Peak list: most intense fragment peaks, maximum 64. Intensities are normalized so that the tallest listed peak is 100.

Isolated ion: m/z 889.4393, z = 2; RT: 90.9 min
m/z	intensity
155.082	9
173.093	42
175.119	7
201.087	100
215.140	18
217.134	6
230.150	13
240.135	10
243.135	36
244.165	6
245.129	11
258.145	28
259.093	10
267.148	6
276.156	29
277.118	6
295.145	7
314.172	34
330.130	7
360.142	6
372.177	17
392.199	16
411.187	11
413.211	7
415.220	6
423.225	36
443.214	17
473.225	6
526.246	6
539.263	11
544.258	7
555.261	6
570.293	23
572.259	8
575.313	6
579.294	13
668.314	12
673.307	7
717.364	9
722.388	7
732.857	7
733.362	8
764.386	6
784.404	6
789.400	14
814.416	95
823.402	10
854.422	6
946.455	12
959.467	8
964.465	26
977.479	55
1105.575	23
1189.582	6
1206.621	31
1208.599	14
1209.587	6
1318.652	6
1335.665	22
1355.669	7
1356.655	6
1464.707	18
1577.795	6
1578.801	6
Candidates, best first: {"AELEETKYPFFFEK": "99%"}
Modifications: none
Elemental formula: C86H120N16O25
Monoisotopic mass: 1776.8611 Da
Error: +1.7 ppm
Matched intensity: 84%
Organism: Bombyx mori
Precursor neutral mass: 1776.864 Da
Identified fragments: 201.09 (b2), 814.42 (y6), 977.48 (y7), 173.09 (a2), 423.23 (y3), 243.14 (EL internal), 314.17 (b3), 1206.62 (y9), 276.16 (y2), 258.15 (y2-18), 964.47 (b8), 1105.58 (y8), 570.29 (y4), 1335.67 (y10), 215.14 (EL-28 internal), 1464.71 (y11), 443.21 (b4), 372.18 (ELE internal), 392.20 (b7-18^2+), 789.40 (y12^2+), 230.15 (TK internal), 946.46 (b8-18), 668.31 (PFFFE internal), 245.13 (PF internal), 539.26 (PFFF internal), 259.09 (EE internal), 717.36 (y5), 572.26 (b5), 733.36 (y11^2+ isotope), 959.47 (y7-18), 673.31 (b6), 544.26 (a5), 732.86 (y11^2+), 295.15 (FF internal), 1578.80 (y12 isotope), 415.22 (a4), 555.26 (YPFF internal), 277.12 (FE internal), 217.13 (PF-28 internal), 1577.80 (y12), 360.14 (EET internal), 267.15 (FF-28 internal), 473.23 (LEET internal)

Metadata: The sample was obtained from Bombyx mori. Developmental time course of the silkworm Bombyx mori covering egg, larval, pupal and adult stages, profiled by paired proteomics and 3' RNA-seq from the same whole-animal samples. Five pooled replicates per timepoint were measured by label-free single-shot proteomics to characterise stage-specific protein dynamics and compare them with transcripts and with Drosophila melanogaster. Recorded for this sample: material: whole animal; time: pupa, day 3 post-pupation; stage: pupa. For digestion, trypsin was used. Measured on Orbitrap Exploris 480 (HCD).